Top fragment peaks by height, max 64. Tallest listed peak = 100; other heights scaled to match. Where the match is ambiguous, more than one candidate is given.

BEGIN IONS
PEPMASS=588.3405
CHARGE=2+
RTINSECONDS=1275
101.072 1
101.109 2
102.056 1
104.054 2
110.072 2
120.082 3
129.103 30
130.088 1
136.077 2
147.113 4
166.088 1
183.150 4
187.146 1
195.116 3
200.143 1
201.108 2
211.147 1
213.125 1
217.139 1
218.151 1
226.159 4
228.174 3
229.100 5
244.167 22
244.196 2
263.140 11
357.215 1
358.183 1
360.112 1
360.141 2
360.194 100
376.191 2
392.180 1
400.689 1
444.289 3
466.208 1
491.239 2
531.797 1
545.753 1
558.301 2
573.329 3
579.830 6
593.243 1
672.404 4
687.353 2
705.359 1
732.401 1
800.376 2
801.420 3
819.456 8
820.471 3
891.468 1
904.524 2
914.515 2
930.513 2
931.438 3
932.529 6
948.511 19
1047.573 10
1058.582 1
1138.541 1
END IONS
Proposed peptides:
1) KVEFVESLPK | very strong, 99%
Elemental formula: C55H90N12O16; Calculated mass: 1174.6598 Da; Intensity explained: 45%; Backbone bonds with an ion: 8 of 9; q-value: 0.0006; Order taken from the database: S7-L8
Fragment matches: a1 = 101.11, E immonium = 102.06, F immonium = 120.08, y1-H2O = 129.10, y1-NH3 = 130.09, y1 = 147.11, b2-NH3 = 211.15, y2-H2O = 226.16, b2 = 228.17, y2 = 244.17, b3 = 357.22, b6-NH3^2 = 358.18, int(VEF) = 376.19, y4 = 444.29, y5 = 573.33, prec-NH3^2 = 579.83, y6 = 672.40, b6 = 732.40, b7-H2O = 801.42, y7 = 819.46, a8 = 904.52, b8-H2O = 914.52, y8-H2O = 930.51, b8 = 932.53, y8 = 948.51, y9 = 1047.57

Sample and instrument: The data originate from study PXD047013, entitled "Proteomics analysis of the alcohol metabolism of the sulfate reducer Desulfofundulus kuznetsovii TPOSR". The sample comes from Desulfofundulus sp. TPOSR. The protease here was trypsin. Instrument: Orbitrap Exploris 480 (fragmentation by HCD).